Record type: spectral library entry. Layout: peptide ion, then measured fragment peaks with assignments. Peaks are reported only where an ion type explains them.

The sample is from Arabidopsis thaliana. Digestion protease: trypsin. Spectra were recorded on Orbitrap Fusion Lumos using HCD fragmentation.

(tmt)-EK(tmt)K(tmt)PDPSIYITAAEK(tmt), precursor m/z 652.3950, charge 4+
136.076|0.14 "immonium Y"
145.097|0.06 "internal TA-CO"
173.092|0.07 "internal TA"
230.170|0.17 "whole tag"
249.159|0.04 "internal IY-CO"
277.155|0.03 "internal IY"
376.276|0.31 "y1"
429.275|1.00 "b5+++"
487.308|0.05 "y2-H2O"
490.637|0.10 "b7+++"
505.319|0.35 "y2"
528.331|0.37 "b8+++"
537.369|0.04 "b3++"
558.343|0.02 "y3-H2O"
576.356|0.55 "y3"
582.686|0.61 "b9+++"
620.380|0.13 "b10+++"
643.408|0.98 "b5++"
647.393|0.39 "y4"
654.064|0.09 "b11+++"
726.444|0.02 "b7-H2O++"
726.945|0.03 "b7-H2O++ iso1"
730.430|0.04 "y5-H2O"
735.451|0.21 "b7++"
748.441|0.51 "y5"
791.993|0.34 "b8++"
861.525|0.11 "y6"
873.524|0.42 "b9++"
930.067|0.04 "b10++"
971.583|0.04 "b11-H2O++"
1024.591|0.05 "y7"
1321.749|0.05 "y10"
1322.757|0.06 "y10 iso1"
Match confidence: confident, 99%

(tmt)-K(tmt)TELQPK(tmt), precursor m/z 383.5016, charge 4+
230.170|0.21 "whole tag"
237.168|0.09 "y2++"
294.218|0.04 "b1++"
335.737|0.03 "b2-H2O++"
344.742|0.11 "b2++"
376.276|0.29 "y1"
400.258|0.01 "b3-H2O++"
409.264|1.00 "b3++"
465.806|0.15 "b4++"
473.329|0.54 "y2"
521.322|0.01 "b5-NH3++"
529.836|0.02 "b5++"
584.361|0.07 "y3-NH3"
817.519|0.02 "b3"
Match confidence: confident, 98%

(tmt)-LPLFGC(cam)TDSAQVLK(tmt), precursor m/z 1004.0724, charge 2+
120.081|0.04 "immonium F"
183.149|0.11 "internal PL-CO"
211.144|0.14 "internal PL"
230.170|1.00 "whole tag"
315.260|0.49 "a1"
343.255|0.64 "b1"
358.213|0.06 "internal PLF"
376.276|0.39 "y1"
489.361|0.28 "y2"
525.399|0.05 "a3"
553.391|0.19 "b3"
575.264|0.07 "internal PLFGC(cam)"
588.429|0.19 "y3"
672.465|0.05 "a4"
699.463|0.05 "y4-NH3"
700.460|0.07 "b4"
716.488|0.16 "y4"
787.522|0.10 "y5"
874.556|0.30 "y6"
917.512|0.08 "b6"
989.583|0.10 "y7"
1090.634|0.09 "y8"
1133.586|0.19 "b8"
1220.614|0.06 "b9"
1250.666|0.05 "y9"
1291.649|0.05 "b10"
1307.686|0.20 "y10"
1391.722|0.05 "a11"
1419.706|0.07 "b11"
1454.750|0.11 "y11"
1518.781|0.07 "b12"
1664.887|0.33 "y13"
Match confidence: confident, 99%

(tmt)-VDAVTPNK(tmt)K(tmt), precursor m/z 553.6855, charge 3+
230.171|1.00 "whole tag"
301.245|0.06 "a1"
329.240|0.09 "b1"
376.277|0.34 "y1"
416.271|0.06 "a2"
444.267|0.43 "b2"
472.820|0.21 "y4++"
515.305|0.10 "b3"
523.344|0.09 "y5++"
548.017|0.08 "p-NH3+++"
572.878|0.05 "y6++"
608.395|0.15 "y7++"
614.373|0.27 "b4"
665.909|0.13 "y8++"
944.631|0.14 "y4"
Match confidence: confident, 99%

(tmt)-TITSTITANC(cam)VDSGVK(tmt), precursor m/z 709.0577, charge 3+
133.043|0.09 "immonium C(cam)"
230.170|0.28 "whole tag"
275.080|0.06 "internal NC(cam)"
331.219|0.12 "b1"
376.277|0.64 "y1"
444.303|0.27 "b2"
475.345|0.16 "y2"
532.367|0.35 "y3"
545.351|0.12 "b3"
619.399|0.38 "y4"
632.382|0.14 "b4"
715.421|0.22 "b5-H2O"
733.431|0.49 "b5"
734.428|1.00 "y5"
818.523|0.06 "a6"
828.506|0.19 "b6-H2O"
833.495|0.37 "y6"
846.517|0.37 "b6"
929.549|0.11 "b7-H2O"
947.563|0.21 "b7"
993.534|0.11 "y7"
1000.587|0.11 "b8-H2O"
1018.604|0.14 "b8"
1107.569|0.09 "y8"
Match confidence: confident, 99%

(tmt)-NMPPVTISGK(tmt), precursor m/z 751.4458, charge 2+
230.170|0.58 "whole tag"
294.182|0.04 "internal PPV"
298.177|0.02 "internal PVT"
316.219|0.08 "a1"
344.214|0.71 "b1"
376.276|0.18 "y1"
395.229|0.05 "internal PPVT"
433.298|0.16 "y2"
447.260|0.42 "a2"
465.797|0.02 "y7++"
475.254|0.76 "b2"
508.314|0.03 "internal PPVTI"
514.322|0.34 "y8++"
520.330|0.27 "y3"
572.307|0.10 "b3"
595.347|0.03 "internal PPVTIS"
633.414|0.14 "y4"
734.462|0.25 "y5"
740.433|0.04 "a5"
742.439|0.11 "p-H2O++"
742.934|0.18 "p-NH3++"
768.428|0.07 "b5"
833.531|0.05 "y6"
851.465|0.02 "b6-H2O"
869.480|0.10 "b6"
930.583|0.33 "y7"
982.557|0.05 "b7"
1009.630|0.02 "y8-H2O"
1027.636|1.00 "y8"
1158.676|0.18 "y9"
Match confidence: confident, 99%